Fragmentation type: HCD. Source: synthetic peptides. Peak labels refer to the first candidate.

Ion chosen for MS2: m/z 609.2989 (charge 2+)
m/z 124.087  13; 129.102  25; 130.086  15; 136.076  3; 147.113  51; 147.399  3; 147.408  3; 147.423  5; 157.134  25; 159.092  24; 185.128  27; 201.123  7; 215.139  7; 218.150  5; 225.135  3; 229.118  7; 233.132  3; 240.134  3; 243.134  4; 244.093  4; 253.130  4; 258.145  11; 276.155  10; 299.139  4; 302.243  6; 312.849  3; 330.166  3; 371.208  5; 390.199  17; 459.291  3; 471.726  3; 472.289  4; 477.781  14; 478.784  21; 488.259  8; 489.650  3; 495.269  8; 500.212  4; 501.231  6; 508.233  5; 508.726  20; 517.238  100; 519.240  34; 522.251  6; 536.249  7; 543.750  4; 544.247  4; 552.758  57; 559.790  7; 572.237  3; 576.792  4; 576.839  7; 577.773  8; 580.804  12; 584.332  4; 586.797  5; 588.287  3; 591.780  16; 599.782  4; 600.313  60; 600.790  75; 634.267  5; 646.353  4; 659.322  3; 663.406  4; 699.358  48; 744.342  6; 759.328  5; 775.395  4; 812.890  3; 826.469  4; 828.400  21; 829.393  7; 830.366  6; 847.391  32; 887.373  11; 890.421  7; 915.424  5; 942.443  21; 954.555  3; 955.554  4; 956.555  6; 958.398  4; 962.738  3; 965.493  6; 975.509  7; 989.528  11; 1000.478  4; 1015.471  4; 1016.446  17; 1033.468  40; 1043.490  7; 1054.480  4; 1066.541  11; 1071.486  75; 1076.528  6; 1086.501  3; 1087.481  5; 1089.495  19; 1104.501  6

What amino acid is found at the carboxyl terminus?
Lysine, K.

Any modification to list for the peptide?
No, none.

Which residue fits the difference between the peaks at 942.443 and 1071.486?
The step is 129.043; glutamate (E) has residue mass 129.043 and matches it.

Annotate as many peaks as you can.
147.113,y1
276.155,y2
390.199,y3
519.240,y4
634.267,y5
847.391,y7
1033.468,y8
517.238,y8++
1104.501,y9
552.758,y9++
185.128,b2
371.208,b3
584.332,b5
699.358,b6
828.400,b7
942.443,b8
471.726,b8++
1071.486,b9
536.249,b9++
129.102,y1-H2O
130.086,y1-NH3
258.145,y2-H2O
501.231,y4-H2O
830.366,y7-NH3
1016.446,y8-NH3
508.233,y8-H2O++
508.726,y8-NH3++
1086.501,y9-H2O
1087.481,y9-NH3
543.750,y9-H2O++
544.247,y9-NH3++
157.134,a2
1043.490,a9
600.790,p-NH3++
244.093,int EN
159.092,imm W

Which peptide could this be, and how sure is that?
LAWGRDENEK (0.99)

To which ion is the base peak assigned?
Peak m/z 517.238 -> y8++: the last 8 residues (WGRDENEK), charge 2+.

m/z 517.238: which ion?
Assignment for m/z 517.238: y8++, i.e. the last 8 residues (WGRDENEK), charge 2+.

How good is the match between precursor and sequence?
Expected m/z 609.2991; deviation -0.3 ppm.

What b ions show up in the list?
b2, b3, b5, b6, b7, b8 and b9.